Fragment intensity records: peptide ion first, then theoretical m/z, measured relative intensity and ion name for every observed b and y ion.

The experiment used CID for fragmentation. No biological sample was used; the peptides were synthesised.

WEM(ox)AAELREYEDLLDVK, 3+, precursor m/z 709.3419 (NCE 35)
246.181 <13>[y(2)+] 316.129 <7>[b(2)+] 361.208 <2>[y(3)+]
463.165 <4>[b(3)+] 474.292 <2>[y(4)+] 502.237 <1>[b(8)++]
534.202 <2>[b(4)+] 566.758 <2>[b(9)++] 587.376 <10>[y(5)+]
605.239 <2>[b(5)+] 640.330 <6>[y(10)++] 648.290 <2>[b(10)++]
696.872 <49>[y(11)++] 702.403 <4>[y(6)+] 734.281 <2>[b(6)+]
761.393 <17>[y(12)++] 770.325 <7>[b(12)++] 796.912 <10>[y(13)++]
826.867 <5>[b(13)++] 831.446 <5>[y(7)+] 832.430 <38>[y(14)++]
847.365 <2>[b(7)+] 883.409 <4>[b(14)++] 905.948 <100>[y(15)++]
940.922 <29>[b(15)++] 970.469 <26>[y(16)++] 990.456 <2>[b(16)++]
994.509 <3>[y(8)+] 1123.552 <3>[y(9)+]

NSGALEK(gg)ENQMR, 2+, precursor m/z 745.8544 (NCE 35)
259.104 <12>[b(3)+] 306.159 <12>[y(2)+] 330.141 <14>[b(4)+]
434.218 <15>[y(3)+] 443.225 <12>[b(5)+] 460.224 <1>[y(6)++]
472.228 <3>[b(8)++] 524.746 <4>[y(7)++] 529.249 <5>[b(9)++]
548.261 <37>[y(4)+] 572.267 <16>[b(6)+] 581.288 <9>[y(8)++]
593.278 <2>[b(10)++] 616.806 <17>[y(9)++] 645.317 <55>[y(10)++]
658.799 <2>[b(11)++] 677.304 <43>[y(5)+] 688.833 <100>[y(11)++]
814.405 <21>[b(7)+] 919.441 <58>[y(6)+] 943.448 <14>[b(8)+]
1048.484 <62>[y(7)+] 1057.491 <10>[b(9)+] 1161.568 <36>[y(8)+]
1185.549 <8>[b(10)+] 1232.605 <7>[y(9)+] 1289.627 <3>[y(10)+]
1316.590 <10>[b(11)+]

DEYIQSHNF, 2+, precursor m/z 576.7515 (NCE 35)
166.086 <1>[y(1)+] 245.077 <46>[b(2)+] 280.129 <6>[y(2)+]
373.185 <1>[y(6)++] 408.140 <81>[b(3)+] 417.188 <16>[y(3)+]
437.190 <1>[b(7)++] 454.717 <30>[y(7)++] 494.212 <12>[b(8)++]
504.220 <72>[y(4)+] 519.238 <2>[y(8)++] 521.224 <57>[b(4)+]
632.279 <100>[y(5)+] 649.283 <19>[b(5)+] 736.315 <8>[b(6)+]
745.363 <67>[y(6)+] 873.374 <11>[b(7)+] 908.426 <69>[y(7)+]
987.417 <13>[b(8)+]

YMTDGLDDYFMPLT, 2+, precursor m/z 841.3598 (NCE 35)
330.202 <38>[y(3)+] 396.159 <2>[b(3)+] 461.243 <19>[y(4)+]
511.186 <2>[b(4)+] 608.311 <7>[y(5)+] 681.291 <17>[b(6)+]
771.375 <10>[y(6)+] 796.318 <10>[b(7)+] 886.401 <4>[y(7)+]
911.345 <11>[b(8)+] 1001.428 <22>[y(8)+] 1074.408 <13>[b(9)+]
1171.534 <1>[y(10)+] 1221.477 <26>[b(10)+] 1286.561 <4>[y(11)+]
1352.517 <100>[b(11)+] 1562.654 <3>[b(13)+]

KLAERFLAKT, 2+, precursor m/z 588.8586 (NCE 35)
242.186 <2>[b(2)+] 248.160 <4>[y(2)+] 319.198 <2>[y(3)+]
373.221 <1>[b(6)++] 429.763 <2>[b(7)++] 442.266 <2>[b(4)+]
465.282 <10>[b(8)++] 468.269 <3>[y(8)++] 524.811 <12>[y(9)++]
529.329 <100>[b(9)++] 579.350 <12>[y(5)+] 598.367 <2>[b(5)+]
735.451 <4>[y(6)+] 745.436 <5>[b(6)+] 858.520 <14>[b(7)+]
864.494 <2>[y(7)+] 929.557 <38>[b(8)+] 935.531 <14>[y(8)+]
1048.615 <7>[y(9)+]

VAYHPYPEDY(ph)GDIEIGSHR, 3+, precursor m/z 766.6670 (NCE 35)
228.619 <1>[y(4)++] 284.648 <2>[b(5)++] 312.178 <4>[y(2)+]
349.683 <1>[y(6)++] 399.210 <11>[y(3)+] 406.225 <8>[y(7)++]
414.706 <3>[b(7)++] 456.231 <60>[y(4)+] 463.738 <6>[y(8)++]
471.235 <9>[b(4)+] 479.227 <3>[b(8)++] 492.249 <7>[y(9)++]
568.288 <2>[b(5)+] 569.315 <55>[y(5)+] 613.764 <11>[y(10)++]
658.255 <19>[b(10)++] 671.277 <4>[y(11)++] 686.766 <11>[b(11)++]
698.358 <65>[y(6)+] 731.351 <27>[b(6)+] 735.798 <25>[y(12)++]
744.279 <100>[b(12)++] 784.325 <16>[y(13)++] 800.821 <13>[b(13)++]
811.442 <54>[y(7)+] 828.404 <3>[b(7)+] 865.343 <36>[b(14)++]
914.383 <42>[y(15)++] 921.885 <15>[b(15)++] 926.469 <13>[y(8)+]
950.396 <5>[b(16)++] 957.446 <5>[b(8)+] 983.490 <24>[y(9)+]
993.911 <4>[b(17)++] 1062.441 <8>[b(18)++] 1064.444 <11>[y(17)++]
1072.473 <9>[b(9)+] 1099.963 <4>[y(18)++] 1226.520 <2>[y(10)+]
1315.503 <6>[b(10)+] 1372.525 <5>[b(11)+] 1487.552 <17>[b(12)+]
1600.636 <3>[b(13)+] 1729.678 <3>[b(14)+] 1730.706 <2>[y(14)+]

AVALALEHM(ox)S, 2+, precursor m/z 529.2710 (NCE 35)
171.113 <16>[b(2)+] 242.150 <35>[b(3)+] 253.085 <12>[y(2)+]
355.234 <31>[b(4)+] 390.144 <40>[y(3)+] 403.232 <3>[b(8)++]
408.700 <4>[y(7)++] 426.271 <56>[b(5)+] 444.218 <38>[y(8)++]
476.750 <46>[b(9)++] 493.752 <2>[y(9)++] 519.187 <48>[y(4)+]
539.355 <28>[b(6)+] 632.271 <84>[y(5)+] 668.398 <33>[b(7)+]
703.308 <100>[y(6)+] 805.457 <31>[b(8)+] 816.392 <34>[y(7)+]
887.429 <63>[y(8)+] 952.492 <3>[b(9)+]

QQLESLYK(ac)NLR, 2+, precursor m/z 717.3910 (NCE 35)
257.124 <4>[b(2)+] 288.203 <7>[y(2)+] 368.211 <1>[y(5)++]
370.208 <4>[b(3)+] 402.246 <37>[y(3)+] 424.753 <1>[y(6)++]
499.251 <4>[b(4)+] 516.772 <4>[b(8)++] 532.790 <3>[y(8)++]
572.352 <50>[y(4)+] 573.793 <7>[b(9)++] 586.283 <6>[b(5)+]
589.332 <11>[y(9)++] 630.335 <2>[b(10)++] 653.362 <5>[y(10)++]
699.367 <55>[b(6)+] 735.415 <100>[y(5)+] 848.499 <26>[y(6)+]
862.430 <3>[b(7)+] 935.531 <75>[y(7)+] 1032.536 <4>[b(8)+]
1064.573 <29>[y(8)+] 1146.579 <2>[b(9)+] 1177.658 <23>[y(9)+]
1259.663 <3>[b(10)+] 1305.716 <1>[y(10)+]